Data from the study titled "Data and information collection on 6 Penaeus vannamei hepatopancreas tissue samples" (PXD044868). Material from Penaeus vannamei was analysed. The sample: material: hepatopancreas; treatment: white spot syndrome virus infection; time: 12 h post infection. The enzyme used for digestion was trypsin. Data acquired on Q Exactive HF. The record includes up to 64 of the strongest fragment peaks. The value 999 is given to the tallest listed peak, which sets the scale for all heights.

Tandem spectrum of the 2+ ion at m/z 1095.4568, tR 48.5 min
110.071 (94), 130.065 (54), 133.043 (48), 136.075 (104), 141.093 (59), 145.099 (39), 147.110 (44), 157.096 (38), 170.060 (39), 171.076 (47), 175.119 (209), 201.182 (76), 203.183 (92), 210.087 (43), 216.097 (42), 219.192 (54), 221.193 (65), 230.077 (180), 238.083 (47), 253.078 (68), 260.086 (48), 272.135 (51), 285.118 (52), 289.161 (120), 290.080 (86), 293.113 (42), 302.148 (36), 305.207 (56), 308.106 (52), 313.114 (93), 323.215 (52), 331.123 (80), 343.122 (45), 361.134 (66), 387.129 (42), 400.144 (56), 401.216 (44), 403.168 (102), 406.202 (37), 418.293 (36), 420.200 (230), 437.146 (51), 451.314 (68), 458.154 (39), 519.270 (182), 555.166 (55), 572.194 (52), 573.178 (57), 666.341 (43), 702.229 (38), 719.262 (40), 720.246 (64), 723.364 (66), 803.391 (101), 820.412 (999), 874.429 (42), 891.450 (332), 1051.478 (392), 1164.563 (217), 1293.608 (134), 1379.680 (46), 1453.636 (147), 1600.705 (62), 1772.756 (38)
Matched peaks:
175.119 → y1
289.161 → y2
420.200 → y3
519.270 → y4
666.341 → y5
723.364 → y6
820.412 → y7
891.450 → y8
1051.478 → y9
1164.563 → y10
1293.608 → y11
1453.636 → y12
1600.705 → y13
1772.756 → y15
230.077 → b2
331.123 → b3
272.135 → y2-NH3
803.391 → y7-NH3
874.429 → y8-NH3
313.114 → b3-H2O
400.144 → b4-H2O
458.154 → b5-NH3
572.194 → b6-H2O
573.178 → b6-NH3
719.262 → b7-H2O
720.246 → b7-NH3
216.097 → NT internal
260.086 → SGD internal
290.080 → C(+57.02)E internal
302.148 → PGF internal
308.106 → FC(+57.02) internal
361.134 → TSGD internal
401.216 → PGFV internal
437.146 → FC(+57.02)E internal
133.043 → immonium C(cam)
Likeliest peptide: DNTSGDFC(+57.02)ELC(+57.02)APGFVMNR, firm, 99%
Mods: carbamidomethylation on C8 and carbamidomethylation on C11
Theoretical neutral mass: 2188.8976 Da
Bonds covered: 16 of 18
Species: Penaeus vannamei
Neutral mass: 2188.899 Da
Order not fixed by the main ion series: D1-N2, G5-D6